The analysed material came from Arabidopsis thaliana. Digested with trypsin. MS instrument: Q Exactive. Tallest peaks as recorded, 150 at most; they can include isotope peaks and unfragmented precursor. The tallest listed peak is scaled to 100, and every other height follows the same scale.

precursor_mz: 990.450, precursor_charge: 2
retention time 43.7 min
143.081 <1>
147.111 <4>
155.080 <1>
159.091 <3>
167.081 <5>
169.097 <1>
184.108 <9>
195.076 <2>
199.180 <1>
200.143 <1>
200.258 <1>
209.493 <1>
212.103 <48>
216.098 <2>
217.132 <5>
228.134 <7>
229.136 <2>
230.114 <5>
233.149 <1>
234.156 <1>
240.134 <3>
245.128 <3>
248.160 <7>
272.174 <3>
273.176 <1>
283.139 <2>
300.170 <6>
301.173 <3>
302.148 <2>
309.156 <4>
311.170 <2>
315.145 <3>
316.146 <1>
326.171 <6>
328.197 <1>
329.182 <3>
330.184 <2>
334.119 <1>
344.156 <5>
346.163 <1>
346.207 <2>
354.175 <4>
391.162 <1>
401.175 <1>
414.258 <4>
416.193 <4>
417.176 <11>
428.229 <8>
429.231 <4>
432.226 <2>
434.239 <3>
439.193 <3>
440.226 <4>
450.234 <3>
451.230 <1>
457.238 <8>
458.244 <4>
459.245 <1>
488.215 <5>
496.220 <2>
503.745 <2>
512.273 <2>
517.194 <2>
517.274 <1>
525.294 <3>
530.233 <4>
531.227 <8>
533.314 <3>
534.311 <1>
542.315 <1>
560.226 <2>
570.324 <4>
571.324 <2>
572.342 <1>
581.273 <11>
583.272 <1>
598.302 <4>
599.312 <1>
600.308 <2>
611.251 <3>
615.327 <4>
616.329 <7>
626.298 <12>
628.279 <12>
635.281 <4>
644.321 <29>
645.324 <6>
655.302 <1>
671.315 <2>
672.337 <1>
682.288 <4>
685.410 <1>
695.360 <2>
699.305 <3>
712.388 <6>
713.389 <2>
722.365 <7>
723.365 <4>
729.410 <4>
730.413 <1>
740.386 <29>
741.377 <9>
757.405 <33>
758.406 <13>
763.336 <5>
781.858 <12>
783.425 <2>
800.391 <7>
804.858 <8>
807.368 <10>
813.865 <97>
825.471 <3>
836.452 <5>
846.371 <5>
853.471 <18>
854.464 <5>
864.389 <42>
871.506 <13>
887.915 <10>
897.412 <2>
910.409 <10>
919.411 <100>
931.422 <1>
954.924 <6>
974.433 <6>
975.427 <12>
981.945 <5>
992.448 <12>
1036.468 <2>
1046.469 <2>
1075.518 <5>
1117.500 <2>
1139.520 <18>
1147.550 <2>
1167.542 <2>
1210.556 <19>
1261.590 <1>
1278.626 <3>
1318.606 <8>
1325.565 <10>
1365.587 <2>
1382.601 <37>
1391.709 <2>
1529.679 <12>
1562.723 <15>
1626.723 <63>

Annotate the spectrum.
y1 +K (147.11); y2 +T (248.16); y3 +W (434.24); y4 +M(+15.99) (581.27); y6 +PE (807.37); y7 +G (864.39); y8 +Q (992.45); y9 +F (1139.52); y10 +A (1210.56); y12 +GD (1382.60); y13 +F (1529.68); y14 +P (1626.72); y14^2 (813.87); y16^2 +PN (919.41); y17^2 +A (954.92); b2 +AA (143.08); b3 +P (240.13); b4 +N (354.18); b5 +P (451.23); b6 +F (598.30); y4-64 (517.27); y7-64 (800.39); y8-18 (974.43); y8-17 (975.43); y9-64 (1075.52); y11-64 (1261.59); y12-64 (1318.61); y12-17 (1365.59); y14-64 (1562.72); y14-18^2 (804.86); y16-18^2 (910.41); internal-GP (155.08); internal-AP (169.10); internal-PN-28 (184.11); internal-PN (212.10); internal-PF-28 (217.13); internal-PF (245.13); internal-APN (283.14); internal-PFG (302.15); internal-PNP (309.16); internal-M(+15.99)W (334.12); internal-FGDA (391.16); internal-NPFG (416.19); internal-PFGD (417.18); internal-PFGDA (488.22); internal-PFGDAF (635.28); Imm-W (159.09)

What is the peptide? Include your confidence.
AAPNPFGDAFQGPEM(+15.99)WTK
Est. probability: 95%

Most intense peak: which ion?
m/z 919.411 is assigned as y16^2, that is, the last 16 residues (PNPFGDAFQGPEMWTK), charge 2+.

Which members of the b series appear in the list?
b2, b3, b4, b5 and b6.

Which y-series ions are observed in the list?
y1, y2, y3, y4, y6, y7, y8, y9, y10, y12, y13, y14, y16 and y17.

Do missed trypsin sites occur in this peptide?
Zero.